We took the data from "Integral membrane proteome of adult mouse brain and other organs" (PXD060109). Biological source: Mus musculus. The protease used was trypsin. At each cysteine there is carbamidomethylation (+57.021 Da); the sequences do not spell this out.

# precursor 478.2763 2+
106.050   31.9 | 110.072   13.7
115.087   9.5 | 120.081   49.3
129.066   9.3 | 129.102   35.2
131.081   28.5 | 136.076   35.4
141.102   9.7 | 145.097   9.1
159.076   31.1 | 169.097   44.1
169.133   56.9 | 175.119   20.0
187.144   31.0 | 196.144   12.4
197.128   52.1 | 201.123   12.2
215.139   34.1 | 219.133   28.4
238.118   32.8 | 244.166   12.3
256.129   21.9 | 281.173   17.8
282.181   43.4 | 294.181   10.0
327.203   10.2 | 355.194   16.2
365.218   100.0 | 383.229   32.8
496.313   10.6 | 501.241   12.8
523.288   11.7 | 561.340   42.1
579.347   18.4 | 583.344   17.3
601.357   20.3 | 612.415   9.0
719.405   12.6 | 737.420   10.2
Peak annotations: 106.050: y1, 219.133: y2, 601.357: y6, 159.076: b2, 256.129: b3, 355.194: b4, 523.288: b6, 737.420: b8, 201.123: y2-H2O, 583.344: y6-H2O, 238.118: b3-H2O, 719.405: b8-H2O, 131.081: a2, 327.203: a4, 282.181: internal PAL, 294.181: internal PVP, 365.218: internal PVPA, 383.229: internal PALT, 496.313: internal PALTL, 579.347: internal PVPALT
Best match: ASPVPALTLS
Confidence: 0.99
Also possible: none
Modified residues: none
Formula: C43H74N10O14
Monoisotopic mass: 954.5386 Da
Backbone bonds with an ion: 6 of 9
Precursor neutral mass: 954.538 Da
Cleavage: one end was not made by the enzyme
Stretches of unproven order: A1-S2, P5-A6, L7-T8